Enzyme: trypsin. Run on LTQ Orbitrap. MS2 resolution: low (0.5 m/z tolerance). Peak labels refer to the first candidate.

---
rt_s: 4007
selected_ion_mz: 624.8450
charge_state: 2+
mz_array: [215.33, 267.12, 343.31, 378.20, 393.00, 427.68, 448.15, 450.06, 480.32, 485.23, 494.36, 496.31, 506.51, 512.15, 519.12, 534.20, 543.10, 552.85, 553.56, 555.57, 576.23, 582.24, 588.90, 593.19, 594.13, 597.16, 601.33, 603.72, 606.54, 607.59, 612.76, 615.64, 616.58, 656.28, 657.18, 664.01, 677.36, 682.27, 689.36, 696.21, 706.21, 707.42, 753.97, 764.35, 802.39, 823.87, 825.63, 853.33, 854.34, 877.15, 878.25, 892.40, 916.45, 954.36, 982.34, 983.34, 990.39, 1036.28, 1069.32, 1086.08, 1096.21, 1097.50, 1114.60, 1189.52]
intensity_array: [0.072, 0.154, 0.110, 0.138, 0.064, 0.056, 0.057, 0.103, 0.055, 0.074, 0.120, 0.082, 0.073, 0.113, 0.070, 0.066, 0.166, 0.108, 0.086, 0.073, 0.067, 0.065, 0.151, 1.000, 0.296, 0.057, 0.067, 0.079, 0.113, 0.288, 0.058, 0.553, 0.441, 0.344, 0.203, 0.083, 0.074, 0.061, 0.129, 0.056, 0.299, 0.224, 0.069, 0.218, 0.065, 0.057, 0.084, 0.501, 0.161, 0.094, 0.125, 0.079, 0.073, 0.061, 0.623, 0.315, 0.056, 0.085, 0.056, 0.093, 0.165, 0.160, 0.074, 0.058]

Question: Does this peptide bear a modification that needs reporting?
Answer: Yes. On the peptide: a heavy SILAC label on R1 and a heavy SILAC label on K10.

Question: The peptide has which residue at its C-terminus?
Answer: Lysine (K).

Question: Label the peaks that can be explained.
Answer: 267.12 y2; 543.10 y4; 656.28 y5; 593.19 b5; 706.21 b6; 853.33 b7; 982.34 b8; 1096.21 b9; 1069.32 y9-NH3; 576.23 b5-NH3; 689.36 b6-NH3; 450.06 a4; 954.36 a8; 615.64 precursor-H2O++; 594.13 b5 M+1; 854.34 b7 M+1; 983.34 b8 M+1

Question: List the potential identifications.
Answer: R[+6.0201]APFDLFENK[+6.0201] - 99%